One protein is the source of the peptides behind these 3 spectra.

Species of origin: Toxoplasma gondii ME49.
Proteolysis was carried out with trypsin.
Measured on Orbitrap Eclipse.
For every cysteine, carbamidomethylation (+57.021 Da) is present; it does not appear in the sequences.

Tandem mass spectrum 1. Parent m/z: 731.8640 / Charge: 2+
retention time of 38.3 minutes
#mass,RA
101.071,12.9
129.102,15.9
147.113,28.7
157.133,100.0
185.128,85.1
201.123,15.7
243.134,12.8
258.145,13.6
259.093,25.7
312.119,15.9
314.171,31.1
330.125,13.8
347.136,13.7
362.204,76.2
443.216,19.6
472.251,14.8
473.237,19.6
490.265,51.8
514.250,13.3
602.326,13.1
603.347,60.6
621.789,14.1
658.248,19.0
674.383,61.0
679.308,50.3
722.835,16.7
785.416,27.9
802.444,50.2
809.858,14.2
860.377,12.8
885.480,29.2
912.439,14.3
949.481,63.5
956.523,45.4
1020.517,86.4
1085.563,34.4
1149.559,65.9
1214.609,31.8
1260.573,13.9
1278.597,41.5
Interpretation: ALEEAM(+15.99)QALQSQK, very strong
Assigned peaks: 101.071 is Q immonium, 129.102 is y1-H2O, 147.113 is y1, 157.133 is a2, 185.128 is b2, 243.134 is internal LE, 258.145 is y2-NH3, 259.093 is internal EE, 314.171 is b3, 347.136 is internal AM(+15.99)Q, 362.204 is y3, 443.216 is b4, 472.251 is y4-H2O, 473.237 is y4-NH3, 490.265 is y4, 514.250 is b5, 603.347 is y5, 674.383 is y6, 785.416 is y7-NH3, 802.444 is y7, 860.377 is b8, 885.480 is y8-CH4SO, 949.481 is y8, 956.523 is y9-CH4SO, 1020.517 is y9, 1085.563 is y10-CH4SO, 1149.559 is y10, 1214.609 is y11-CH4SO, 1278.597 is y11

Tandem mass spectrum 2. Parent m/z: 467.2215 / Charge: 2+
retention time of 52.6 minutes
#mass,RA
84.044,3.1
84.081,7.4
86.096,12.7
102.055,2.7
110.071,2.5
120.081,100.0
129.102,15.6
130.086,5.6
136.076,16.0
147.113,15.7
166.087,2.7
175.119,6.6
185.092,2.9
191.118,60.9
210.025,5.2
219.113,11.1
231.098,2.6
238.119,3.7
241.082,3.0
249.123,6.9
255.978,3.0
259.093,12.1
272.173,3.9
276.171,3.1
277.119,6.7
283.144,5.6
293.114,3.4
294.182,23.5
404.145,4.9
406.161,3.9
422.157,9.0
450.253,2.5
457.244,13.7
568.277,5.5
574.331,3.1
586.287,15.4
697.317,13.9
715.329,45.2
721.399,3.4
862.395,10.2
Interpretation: AFEEYFK, very strong
Assigned peaks: 84.044 is E-H2O immonium, 84.081 is K-NH3 immonium, 102.055 is E immonium, 120.081 is F immonium, 129.102 is y1-H2O, 130.086 is y1-NH3, 136.076 is Y immonium, 147.113 is y1, 191.118 is a2, 219.113 is b2, 231.098 is internal EE-CO, 241.082 is internal EE-H2O, 249.123 is internal FE-CO, 259.093 is internal EE, 276.171 is y2-H2O, 277.119 is internal FE, 293.114 is internal EY, 294.182 is y2, 404.145 is internal EEY-H2O, 406.161 is internal FEE, 422.157 is internal EEY, 457.244 is y3, 568.277 is y4-H2O, 586.287 is y4, 697.317 is y5-H2O, 715.329 is y5, 862.395 is y6

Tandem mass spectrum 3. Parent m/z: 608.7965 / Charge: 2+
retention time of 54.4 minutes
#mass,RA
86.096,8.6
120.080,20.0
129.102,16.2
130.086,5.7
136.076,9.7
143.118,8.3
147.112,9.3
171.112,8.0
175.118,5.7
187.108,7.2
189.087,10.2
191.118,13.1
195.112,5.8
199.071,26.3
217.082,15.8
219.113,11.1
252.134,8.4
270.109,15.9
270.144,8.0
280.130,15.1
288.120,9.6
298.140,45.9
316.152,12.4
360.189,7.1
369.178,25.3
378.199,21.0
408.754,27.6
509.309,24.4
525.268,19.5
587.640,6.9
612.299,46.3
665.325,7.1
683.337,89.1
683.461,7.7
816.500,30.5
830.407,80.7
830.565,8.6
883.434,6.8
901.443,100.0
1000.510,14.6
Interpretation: ESVAFASFGSSK, very strong
Assigned peaks: 120.080 is F immonium, 129.102 is y1-H2O, 130.086 is y1-NH3, 143.118 is internal VA-CO, 147.112 is y1, 171.112 is internal VA, 187.108 is internal SV, 189.087 is a2, 191.118 is internal AF-CO, 199.071 is b2-H2O, 217.082 is b2, 219.113 is internal AF, 298.140 is b3-H2O, 316.152 is b3, 360.189 is y4-H2O, 369.178 is b4-H2O, 378.199 is y4, 525.268 is y5, 612.299 is y6, 665.325 is y7-H2O, 683.337 is y7, 830.407 is y8, 883.434 is y9-H2O, 901.443 is y9, 1000.510 is y10

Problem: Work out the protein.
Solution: Apicoplast-associated thioredoxin family protein Atrx1 (TGME49_312110, S8EUK3).

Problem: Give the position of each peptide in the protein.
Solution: ESVAFASFGSSK (266-277), AFEEYFK (582-588), ALEEAMQALQSQK (687-699).

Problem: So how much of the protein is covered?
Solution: 32 of 790 residues (4%).